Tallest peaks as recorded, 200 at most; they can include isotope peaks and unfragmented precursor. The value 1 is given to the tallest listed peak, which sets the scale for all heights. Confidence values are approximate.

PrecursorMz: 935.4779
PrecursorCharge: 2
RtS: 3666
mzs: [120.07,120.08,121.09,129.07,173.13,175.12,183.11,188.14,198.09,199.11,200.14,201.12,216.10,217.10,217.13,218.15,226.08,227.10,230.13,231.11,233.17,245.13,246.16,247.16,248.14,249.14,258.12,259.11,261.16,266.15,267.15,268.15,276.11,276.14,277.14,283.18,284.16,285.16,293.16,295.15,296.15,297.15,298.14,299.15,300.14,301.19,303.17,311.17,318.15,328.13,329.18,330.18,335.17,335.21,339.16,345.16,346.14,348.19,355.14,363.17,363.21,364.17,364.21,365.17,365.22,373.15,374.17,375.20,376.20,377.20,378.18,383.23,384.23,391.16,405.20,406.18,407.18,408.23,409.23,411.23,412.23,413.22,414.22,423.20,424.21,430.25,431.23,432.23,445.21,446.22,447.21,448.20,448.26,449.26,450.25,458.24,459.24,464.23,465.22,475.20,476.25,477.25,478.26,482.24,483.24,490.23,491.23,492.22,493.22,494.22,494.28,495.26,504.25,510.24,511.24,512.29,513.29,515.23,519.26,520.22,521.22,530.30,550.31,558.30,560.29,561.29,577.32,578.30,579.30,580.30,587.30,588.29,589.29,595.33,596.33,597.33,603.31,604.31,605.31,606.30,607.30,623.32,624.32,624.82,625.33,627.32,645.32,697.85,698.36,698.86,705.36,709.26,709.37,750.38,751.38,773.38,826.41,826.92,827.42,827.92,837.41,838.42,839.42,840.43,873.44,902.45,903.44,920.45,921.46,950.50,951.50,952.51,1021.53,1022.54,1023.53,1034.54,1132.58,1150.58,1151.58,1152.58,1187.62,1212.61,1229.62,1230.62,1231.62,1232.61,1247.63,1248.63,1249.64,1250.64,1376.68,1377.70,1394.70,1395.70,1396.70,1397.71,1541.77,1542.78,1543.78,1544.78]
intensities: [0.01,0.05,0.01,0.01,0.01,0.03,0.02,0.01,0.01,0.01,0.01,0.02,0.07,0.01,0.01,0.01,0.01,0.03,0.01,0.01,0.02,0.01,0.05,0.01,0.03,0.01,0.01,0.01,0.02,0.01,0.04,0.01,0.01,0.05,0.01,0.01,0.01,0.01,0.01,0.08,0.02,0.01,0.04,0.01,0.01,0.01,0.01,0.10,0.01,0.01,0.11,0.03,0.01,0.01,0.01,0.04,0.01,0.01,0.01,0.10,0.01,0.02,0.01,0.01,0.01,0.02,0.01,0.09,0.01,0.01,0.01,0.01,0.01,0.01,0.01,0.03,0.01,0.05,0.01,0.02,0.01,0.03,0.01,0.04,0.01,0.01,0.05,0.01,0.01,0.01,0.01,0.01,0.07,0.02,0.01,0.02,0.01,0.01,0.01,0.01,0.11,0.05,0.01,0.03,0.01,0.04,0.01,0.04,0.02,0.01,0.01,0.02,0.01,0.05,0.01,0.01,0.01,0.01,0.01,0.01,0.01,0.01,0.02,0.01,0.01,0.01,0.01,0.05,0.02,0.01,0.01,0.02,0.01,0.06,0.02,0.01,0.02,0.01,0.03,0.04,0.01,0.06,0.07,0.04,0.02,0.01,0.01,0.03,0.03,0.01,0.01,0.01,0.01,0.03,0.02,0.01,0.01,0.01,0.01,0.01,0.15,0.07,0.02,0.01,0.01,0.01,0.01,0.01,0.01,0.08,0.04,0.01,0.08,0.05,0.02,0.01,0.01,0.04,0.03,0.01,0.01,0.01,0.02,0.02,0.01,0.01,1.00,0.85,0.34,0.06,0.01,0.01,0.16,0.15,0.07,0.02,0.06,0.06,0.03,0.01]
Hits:
  LSQFFPEAISFIDEAR [firm]
Modifications: none
Formula: C87H128N20O26
Explained intensity: 86%
Measured neutral mass: 1868.941 Da
Ions assigned: 175.12: y1 | 246.16: y2 | 375.20: y3 | 490.23: y4 | 603.31: y5 | 750.38: y6 | 837.41: y7 | 950.50: y8 | 1021.53: y9 | 1150.58: y10 | 1247.63: y11 | 624.32: y11^2 | 1394.70: y12 | 697.85: y12^2 | 1541.77: y13 | 201.12: b2 | 329.18: b3 | 476.25: b4 | 623.32: b5 | 920.45: b8 | 1132.58: y10-H2O | 1229.62: y11-H2O | 1376.68: y12-H2O | 826.41: y14-H2O^2 | 183.11: b2-H2O | 311.17: b3-H2O | 458.24: b4-H2O | 605.31: b5-H2O | 902.45: b8-H2O | 173.13: a2 | 301.19: a3 | 448.26: a4 | 595.33: a5 | 198.09: int(SQ-H2O) | 199.11: int(PE-CO) | 216.10: int(SQ) | 217.13: int(FP-CO) | 227.10: int(PE) | 233.17: int(FI-CO) | 245.13: int(FP) | 248.14: int(QF-CO) | 261.16: int(FI) | 267.15: int(FF-CO) | 276.14: int(QF) | 295.15: int(FF) | 298.14: int(PEA) | 330.18: int(ISF-H2O) | 345.16: int(SQF-H2O) | 348.19: int(ISF) | 363.17: int(SQF) | 374.17: int(FPE) | 411.23: int(PEAI) | 423.20: int(QFF) | 445.21: int(FPEA) | 510.24: int(SQFF) | 645.32: int(PEAISF) | 120.08: F immonium | 121.09: F immonium+i | 217.10: int(SQ)+i | 247.16: y2+i | 249.14: int(QF-CO)+i | 268.15: int(FF-CO)+i | 277.14: int(QF)+i | 296.15: int(FF)+i | 297.15: int(FF)+2i | 299.15: int(PEA)+i | 364.17: int(SQF)+i | 365.17: int(SQF)+2i | 376.20: y3+i | 412.23: int(PEAI)+i | 424.21: int(QFF)+i | 446.22: int(FPEA)+i | 449.26: a4+i | 477.25: b4+i | 478.26: b4+2i | 491.23: y4+i | 511.24: int(SQFF)+i | 596.33: a5+i | 597.33: a5+2i | 604.31: y5+i | 624.82: y11^2+i | 625.33: y11^2+2i | 698.36: y12^2+i | 698.86: y12^2+2i | 751.38: y6+i | 838.42: y7+i | 839.42: y7+2i | 921.46: b8+i | 951.50: y8+i | 952.51: y8+2i | 1022.54: y9+i | 1151.58: y10+i | 1152.58: y10+2i | 1230.62: y11-H2O+i | 1231.62: y11-H2O+2i | 1248.63: y11+i | 1249.64: y11+2i | 1250.64: y11+3i | 1395.70: y12+i | 1396.70: y12+2i | 1397.71: y12+3i | 1542.78: y13+i | 1543.78: y13+2i | 1544.78: y13+3i

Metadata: Species of origin: Homo sapiens. Fragmentation used: HCD.